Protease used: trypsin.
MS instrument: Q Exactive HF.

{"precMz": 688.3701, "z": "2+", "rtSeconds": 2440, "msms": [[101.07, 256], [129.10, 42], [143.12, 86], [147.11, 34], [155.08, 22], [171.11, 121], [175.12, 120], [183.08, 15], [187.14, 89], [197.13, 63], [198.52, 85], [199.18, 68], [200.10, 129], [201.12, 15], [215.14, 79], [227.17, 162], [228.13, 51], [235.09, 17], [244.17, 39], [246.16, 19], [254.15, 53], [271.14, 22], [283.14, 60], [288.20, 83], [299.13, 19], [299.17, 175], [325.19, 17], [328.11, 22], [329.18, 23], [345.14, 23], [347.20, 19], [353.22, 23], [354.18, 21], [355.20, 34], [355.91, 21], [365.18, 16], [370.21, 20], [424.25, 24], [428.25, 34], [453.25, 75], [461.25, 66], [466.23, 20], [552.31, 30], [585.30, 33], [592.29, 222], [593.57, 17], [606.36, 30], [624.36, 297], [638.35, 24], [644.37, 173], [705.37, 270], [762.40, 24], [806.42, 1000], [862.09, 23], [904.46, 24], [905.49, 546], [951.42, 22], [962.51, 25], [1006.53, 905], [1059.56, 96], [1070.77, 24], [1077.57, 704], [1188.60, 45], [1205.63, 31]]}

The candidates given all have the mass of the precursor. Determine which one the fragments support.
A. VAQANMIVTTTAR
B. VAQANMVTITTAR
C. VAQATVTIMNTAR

Candidate C, VAQATVTIMNTAR. Matches among the b and y ions: 9 for A, 9 for B and 15 for C.

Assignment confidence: 99%
Peak annotations: y1 175.12; y2 246.16; y3 347.20; y4 461.25; y5 592.29; y6 705.37; y7 806.42; y8 905.49; y8^2 453.25; y9 1006.53; y10 1077.57; y11 1205.63; b2 171.11; b3 299.17; b4 370.21; y10-18 1059.56; y11-17 1188.60; b6-18 552.31; a2 143.12; int TI-28 187.14; int TI-18 197.13; int AQ 200.10; int TV 201.12; int TI 215.14; int AQA 271.14; Imm-Q 101.07